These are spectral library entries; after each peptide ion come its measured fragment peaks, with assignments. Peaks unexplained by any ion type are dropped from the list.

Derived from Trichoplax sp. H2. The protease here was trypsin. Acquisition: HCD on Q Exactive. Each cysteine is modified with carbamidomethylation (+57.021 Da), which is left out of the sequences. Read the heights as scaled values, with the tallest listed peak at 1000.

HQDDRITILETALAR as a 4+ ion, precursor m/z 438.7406
157.133;98 (int. AL-CO),
158.092;81 (y1-NH3),
175.119;709 (y1),
185.128;80 (int. AL),
229.128;66 (y2-NH3),
246.156;571 (y2),
266.123;69 (b2),
359.240;1000 (y3),
363.146;70 (b3-H2O),
424.702;257 (b7-H2O++),
430.279;447 (y4),
433.711;630 (b7++),
481.248;69 (b8-H2O++),
490.251;787 (b8++),
531.326;352 (y5),
546.794;295 (b9++),
611.317;72 (b10++),
611.818;93 (b10++ iso1),
642.354;142 (y6-H2O),
660.363;62 (y6)
Estimated confidence: 99%

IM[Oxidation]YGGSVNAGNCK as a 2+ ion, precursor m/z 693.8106
261.127;1000 (b2),
307.142;190 (y2),
478.206;201 (y4),
663.291;166 (y6),
906.400;124 (y9),
963.425;474 (y10),
1126.492;517 (y11),
1127.488;536 (y11 iso1)
Estimated confidence: 99%

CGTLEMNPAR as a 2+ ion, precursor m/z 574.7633
86.097;1000 (immonium L/I),
175.119;232 (y1),
218.056;171 (b2),
319.105;260 (b3),
457.230;241 (y8-H2O++),
588.287;150 (y5),
717.336;271 (y6)
Estimated confidence: 99%

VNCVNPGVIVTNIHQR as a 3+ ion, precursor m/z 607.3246
127.087;97 (int. PG-CO),
133.043;184 (immonium C(cam)),
155.081;274 (int. PG),
175.119;148 (y1),
184.107;87 (int. NP-CO),
197.092;295 (b2-NH3),
212.103;139 (int. NP),
214.119;638 (b2),
232.111;337 (int. CV-CO),
254.149;367 (int. PGV),
260.106;123 (int. CV),
269.122;109 (int. NPG),
275.080;367 (int. NC),
303.178;158 (y2),
346.153;95 (a3),
357.121;125 (b3-NH3),
367.231;139 (int. PGVI),
368.191;134 (int. VNPG),
374.150;562 (b3),
434.241;111 (y7++),
440.237;297 (y3),
617.356;792 (y11++),
667.363;181 (y5),
768.408;844 (y6),
840.401;105 (b8),
867.480;1000 (y7),
980.564;856 (y8),
1233.707;151 (y11)
Estimated confidence: 99%